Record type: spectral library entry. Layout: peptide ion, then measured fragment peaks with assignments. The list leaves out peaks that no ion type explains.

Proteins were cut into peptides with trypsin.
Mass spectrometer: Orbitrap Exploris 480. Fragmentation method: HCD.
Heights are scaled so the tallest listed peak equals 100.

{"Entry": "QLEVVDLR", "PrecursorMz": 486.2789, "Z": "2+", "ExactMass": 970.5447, "MZ": [288.203,730.409,477.274,502.298,601.367,214.155,403.230,666.346,102.055,175.119,354.165,224.139,225.123,712.399,353.182,242.150,101.071,201.123,843.493,229.118,452.249,371.192,453.233,251.653,158.092], "rel_int": [100,51,40,34,32,24,24,22,19,18,15,14,14,10,9,8,7,6,6,5,5,4,3,3,3], "assignment": ["y2","y6","p-H2O(2+)","y4","y5","a2","y3","b6-H2O","Imm-E","y1","b3-NH3","b2-H2O","b2-NH3","y6-H2O","b3-H2O","b2","a1","EV-CO internal","y7","EV internal","b4-H2O","b3","b4-NH3","y4(2+)","y1-NH3"]}
Confidence in the match: 99%